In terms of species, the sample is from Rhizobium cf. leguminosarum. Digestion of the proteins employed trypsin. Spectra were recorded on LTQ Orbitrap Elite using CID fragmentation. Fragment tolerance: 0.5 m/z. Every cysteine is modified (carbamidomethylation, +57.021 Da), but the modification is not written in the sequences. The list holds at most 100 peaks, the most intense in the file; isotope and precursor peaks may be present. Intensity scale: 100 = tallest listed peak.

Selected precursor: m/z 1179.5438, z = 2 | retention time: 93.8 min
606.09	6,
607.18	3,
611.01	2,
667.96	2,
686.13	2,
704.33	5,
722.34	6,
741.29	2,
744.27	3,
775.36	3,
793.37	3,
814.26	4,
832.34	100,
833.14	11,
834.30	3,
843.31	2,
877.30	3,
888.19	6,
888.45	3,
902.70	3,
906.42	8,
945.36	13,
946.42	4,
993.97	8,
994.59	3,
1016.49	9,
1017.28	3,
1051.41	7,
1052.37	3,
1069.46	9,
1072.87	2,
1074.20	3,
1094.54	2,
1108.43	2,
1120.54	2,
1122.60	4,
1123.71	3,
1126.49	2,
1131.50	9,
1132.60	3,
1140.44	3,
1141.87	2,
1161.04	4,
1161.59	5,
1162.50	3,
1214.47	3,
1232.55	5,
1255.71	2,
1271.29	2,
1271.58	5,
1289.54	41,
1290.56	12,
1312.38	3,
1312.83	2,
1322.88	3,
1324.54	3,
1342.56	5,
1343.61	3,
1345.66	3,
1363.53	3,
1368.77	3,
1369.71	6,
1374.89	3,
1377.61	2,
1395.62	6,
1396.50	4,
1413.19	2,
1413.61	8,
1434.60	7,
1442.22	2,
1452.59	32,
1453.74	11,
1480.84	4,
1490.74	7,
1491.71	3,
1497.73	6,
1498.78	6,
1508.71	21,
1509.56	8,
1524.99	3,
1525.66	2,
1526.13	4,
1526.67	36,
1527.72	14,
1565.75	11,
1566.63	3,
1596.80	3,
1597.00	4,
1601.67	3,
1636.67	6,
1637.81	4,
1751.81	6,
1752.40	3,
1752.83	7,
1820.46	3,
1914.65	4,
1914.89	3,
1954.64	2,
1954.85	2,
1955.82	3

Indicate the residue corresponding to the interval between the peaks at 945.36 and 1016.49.
With a residue mass of 71.04, alanine (A) matches the gap of 71.13.

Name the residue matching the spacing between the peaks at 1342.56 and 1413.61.
The distance between the peaks is 71.05, which fits the residue mass of alanine (A), 71.04.

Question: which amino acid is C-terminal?
Lysine, K.

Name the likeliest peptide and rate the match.
WGSLYDALYGTDAIPESDGAEK
Certainty: 99%

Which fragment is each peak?
- y8, 832.34
- y9, 945.36
- y10, 1016.49
- y11, 1131.50
- y12, 1232.55
- y13, 1289.54
- y14, 1452.59
- y15, 1565.75
- y16, 1636.67
- y17, 1751.81
- y18, 1914.89
- b6, 722.34
- b7, 793.37
- b8, 906.42
- b9, 1069.46
- b10, 1126.49
- b12, 1342.56
- b13, 1413.61
- b14, 1526.67
- b16, 1752.83
- b18, 1954.85
- y12-H2O, 1214.47
- y13-H2O, 1271.58
- y14-H2O, 1434.60
- b6-H2O, 704.33
- b7-H2O, 775.36
- b8-H2O, 888.45
- b9-H2O, 1051.41
- b10-H2O, 1108.43
- b12-H2O, 1324.54
- b13-H2O, 1395.62
- b14-H2O, 1508.71
- y9 iso1, 946.42
- b9-H2O iso1, 1052.37
- y11 iso1, 1132.60
- y13 iso1, 1290.56
- b12 iso1, 1343.61
- b13-H2O iso1, 1396.50
- y14 iso1, 1453.74
- b14-H2O iso1, 1509.56
- b14 iso1, 1527.72
- y15 iso1, 1566.63
- y16 iso1, 1637.81
- b18 iso1, 1955.82

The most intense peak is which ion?
m/z 832.34 is y8: the last 8 residues (PESDGAEK), charge 1+.

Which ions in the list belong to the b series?
b6, b7, b8, b9, b10, b12, b13, b14, b16 and b18.

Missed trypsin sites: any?
None present.